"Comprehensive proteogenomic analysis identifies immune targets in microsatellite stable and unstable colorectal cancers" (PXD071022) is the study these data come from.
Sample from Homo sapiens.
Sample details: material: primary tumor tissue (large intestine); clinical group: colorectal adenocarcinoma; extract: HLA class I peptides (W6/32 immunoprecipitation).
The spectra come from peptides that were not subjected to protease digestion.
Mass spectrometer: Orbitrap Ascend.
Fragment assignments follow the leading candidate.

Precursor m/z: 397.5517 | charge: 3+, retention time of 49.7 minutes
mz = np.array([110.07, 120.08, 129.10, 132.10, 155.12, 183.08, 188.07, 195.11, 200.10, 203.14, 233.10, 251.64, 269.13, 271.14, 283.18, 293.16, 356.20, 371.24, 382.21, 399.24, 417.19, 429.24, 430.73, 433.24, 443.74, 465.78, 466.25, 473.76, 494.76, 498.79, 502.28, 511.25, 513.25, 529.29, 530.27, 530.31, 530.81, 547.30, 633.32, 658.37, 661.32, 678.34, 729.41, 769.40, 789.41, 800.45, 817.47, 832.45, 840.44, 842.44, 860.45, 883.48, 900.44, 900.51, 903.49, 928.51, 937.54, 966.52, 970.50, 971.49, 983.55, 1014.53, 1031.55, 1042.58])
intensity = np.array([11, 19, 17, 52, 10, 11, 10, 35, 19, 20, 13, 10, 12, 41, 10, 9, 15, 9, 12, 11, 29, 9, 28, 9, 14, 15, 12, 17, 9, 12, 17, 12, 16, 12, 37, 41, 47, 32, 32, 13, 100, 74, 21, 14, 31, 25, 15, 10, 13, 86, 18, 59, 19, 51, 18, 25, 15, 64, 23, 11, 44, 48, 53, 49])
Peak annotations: 132.10 y1+; 203.14 y2+; 233.10 a2+; 271.14 int. AQA; 399.24 int. ERI; 417.19 b3+; 430.73 b7++; 465.78 y8++; 494.76 b8++; 502.28 a4+; 513.25 b4-NH3+; 530.27 b4+; 633.32 a5+; 661.32 b5+; 789.41 b6+; 832.45 a7+; 842.44 b7-H2O+; 860.45 b7+; 970.50 b8-H2O+; 971.49 b8-NH3+; 1042.58 y9-NH3+
Likeliest peptide: MERIMKAQAL (99%)
Mods: none
Elemental formula: C50H91N15O14S2
Precursor error: +1.8 ppm
Matched intensity: 39%
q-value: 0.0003
Precursor neutral mass: 1189.633 Da